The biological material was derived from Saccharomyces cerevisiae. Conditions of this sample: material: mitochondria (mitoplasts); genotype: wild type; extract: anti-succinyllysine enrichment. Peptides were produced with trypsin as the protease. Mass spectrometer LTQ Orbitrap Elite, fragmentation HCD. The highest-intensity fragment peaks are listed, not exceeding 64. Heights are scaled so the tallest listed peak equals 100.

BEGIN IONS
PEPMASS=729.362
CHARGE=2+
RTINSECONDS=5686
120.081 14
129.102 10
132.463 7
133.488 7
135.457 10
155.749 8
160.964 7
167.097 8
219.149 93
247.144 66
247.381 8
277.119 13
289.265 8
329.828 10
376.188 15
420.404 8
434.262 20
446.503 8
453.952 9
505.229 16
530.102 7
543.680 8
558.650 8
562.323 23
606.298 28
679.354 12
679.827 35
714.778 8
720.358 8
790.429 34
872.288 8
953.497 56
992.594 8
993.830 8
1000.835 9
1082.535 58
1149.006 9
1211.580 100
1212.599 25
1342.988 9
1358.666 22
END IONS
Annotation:
434.26: y4
562.32: y5 +Q
790.43: y6 +K[+100.0160]
953.50: y7 +Y
1082.54: y8 +E
1211.58: y9 +E
606.30: y9^2
1358.67: y10 +F
679.83: y10^2
247.14: b2 +VF
376.19: b3 +E
505.23: b4 +E
129.10: y1-H2O
219.15: a2
720.36: precursor-H2O^2
277.12: int FE
120.08: imm. F
Best hit: VFEEYK[+100.0160]QSSLK
Certainty: 0.99
PTMs: succinylation on K6 | Elemental formula: C66H100N14O23 | Calculated mass: 1456.7086 Da | Intensity explained: 74% | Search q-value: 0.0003 | Source protein: Ribosome-recycling factor, mitochondrial (RRF1, P38771) | Residues: 166-176 | Organism: Saccharomyces cerevisiae